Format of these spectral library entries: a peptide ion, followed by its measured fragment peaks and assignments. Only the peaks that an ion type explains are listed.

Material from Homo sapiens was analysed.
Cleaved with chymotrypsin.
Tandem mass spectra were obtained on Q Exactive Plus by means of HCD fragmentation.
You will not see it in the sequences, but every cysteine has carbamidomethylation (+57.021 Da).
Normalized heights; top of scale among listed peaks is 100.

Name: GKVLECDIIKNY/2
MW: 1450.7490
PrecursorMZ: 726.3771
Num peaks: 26
136.076 34 imm Y
169.097 12 b2-NH3
182.081 23 y1
186.124 100 b2
267.182 38 b3-H2O
279.098 33 y2-NH3
285.192 47 b3
296.124 42 y2
370.281 11 a4
389.147 12 internal-CDI
398.277 23 b4
407.194 11 y3-NH3
424.219 59 y3
518.189 20 internal-LECD
527.323 16 b5
537.305 15 y4
635.849 21 b11^2+
717.377 12 precursor-H2O^2+
717.874 12 precursor-NH3^2+
802.376 27 b7
915.459 45 b8
925.440 12 y7
1028.545 64 b9
1054.487 17 y8
1167.570 23 y9
1266.633 16 y10
Match probability: 90%

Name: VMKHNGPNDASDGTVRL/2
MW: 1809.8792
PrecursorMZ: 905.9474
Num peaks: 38
110.071 23 imm H
127.086 11 internal-GP-CO
155.081 10 internal-GP
203.120 11 a2
252.109 22 internal-HN
260.143 7 internal-MK
288.203 7 y2
359.212 5 b3
478.258 59 b4-H2O
496.270 9 b4
545.340 76 y5
610.313 35 b5
658.316 5 y13^2+
660.372 5 y6
667.332 11 b6
717.840 6 y14-H2O^2+
718.332 21 y14-NH3^2+
726.842 100 y14^2+
747.399 9 y7
781.888 6 y15-H2O^2+
782.380 12 y15-NH3^2+
790.889 54 y15^2+
818.434 42 y8
831.891 5 b16-NH3^2+
840.389 12 b16^2+
856.409 14 y16^2+
896.939 40 precursor-H2O^2+
897.433 95 precursor-NH3^2+
933.462 7 y9
976.431 5 b9-NH3
993.453 18 b9
1144.556 25 y11
1201.578 74 y12
1249.525 6 b12-NH3
1266.552 21 b12
1298.594 12 y13-NH3
1315.622 66 y13
1452.677 29 y14
Match probability: 99%

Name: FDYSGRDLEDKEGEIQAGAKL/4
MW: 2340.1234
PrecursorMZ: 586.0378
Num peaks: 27
101.071 6 imm Q
102.055 3 imm E
120.081 100 imm F
132.102 5 y1
136.076 27 imm Y
200.139 6 internal-AK
235.108 20 a2
242.150 3 internal-IQ
244.129 2 internal-DK
251.102 7 internal-YS
260.196 9 y2
263.102 16 b2
370.245 6 y4-H2O
388.255 7 y4
459.291 11 y5
570.327 5 y6-NH3
629.836 2 y12^2+
639.327 5 y18^3+
693.682 13 y19^3+
700.436 3 y7
732.024 9 y20^3+
821.363 6 b14^2+
886.504 6 y9
954.423 5 b8
1015.542 5 y10
1083.473 2 b9
1198.503 2 b10
Match probability: 99%

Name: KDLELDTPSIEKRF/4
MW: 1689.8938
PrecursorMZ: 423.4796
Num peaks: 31
102.055 36 imm E
120.081 59 imm F
157.097 8 internal-PS-CO
166.086 22 y1
173.128 14 internal-SI-CO
185.092 14 internal-PS
189.086 17 internal-DT-CO
199.107 8 internal-TP
201.123 15 internal-SI
217.081 8 internal-DT
226.118 19 b2-H2O
227.102 11 b2-NH3
229.119 20 internal-DL
244.128 27 b2
339.203 9 b3-H2O
357.213 36 b3
390.223 18 y6^2+
429.743 9 y7-H2O^2+
438.749 100 y7^2+
450.281 23 y3
468.244 21 b4-H2O
480.267 8 y8-H2O^2+
486.254 41 b4
489.273 30 y8^2+
537.781 45 y9-H2O^2+
546.786 18 y9^2+
579.324 28 y4
692.407 21 y5
714.366 13 b6
779.439 50 y6
876.496 23 y7
Match probability: 99%

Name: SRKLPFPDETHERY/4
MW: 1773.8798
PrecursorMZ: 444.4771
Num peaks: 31
102.055 16 imm E
110.071 29 imm H
120.081 59 imm F
136.076 13 imm Y
185.092 10 internal-PD-CO
213.087 19 internal-PD
217.133 30 internal-PF-CO
234.158 21 b4-H2O^2+
243.163 11 b4^2+
245.128 10 internal-PF
291.689 24 b5^2+
302.645 10 y4^2+
338.183 8 y2
342.128 8 internal-PDE
349.490 12 y8^3+
353.171 10 y5^2+
365.224 16 b6^2+
372.235 22 b3
408.685 9 y6-H2O^2+
457.324 12 a4
467.223 17 y3
475.204 14 y7^2+
485.319 22 b4
514.725 13 y8-H2O^2+
523.730 100 y8^2+
597.264 13 y9^2+
604.282 15 y4
705.329 11 y5
834.373 16 y6
949.399 21 y7
1046.452 15 y8
Match probability: 99%

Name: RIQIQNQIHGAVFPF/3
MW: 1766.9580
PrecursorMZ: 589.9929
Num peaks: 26
101.071 3 imm Q
110.072 18 imm H
120.081 33 imm F
143.117 2 internal-AV-CO
166.086 8 y1
171.113 2 internal-AV
195.088 4 internal-HG
242.150 2 internal-IQ
245.129 2 y2-H2O
263.139 99 y2
266.125 5 internal-HGA
365.194 6 internal-HGAV
410.205 4 y3
441.250 6 b7^2+
511.334 2 b4
566.323 27 b9^2+
586.319 3 b10-NH3^2+
594.834 54 b10^2+
621.839 4 b11-NH3^2+
630.352 100 b11^2+
639.399 3 b5
671.377 2 b12-NH3^2+
679.886 73 b12^2+
881.494 9 b7
966.585 8 a8
994.580 22 b8
Match probability: 99%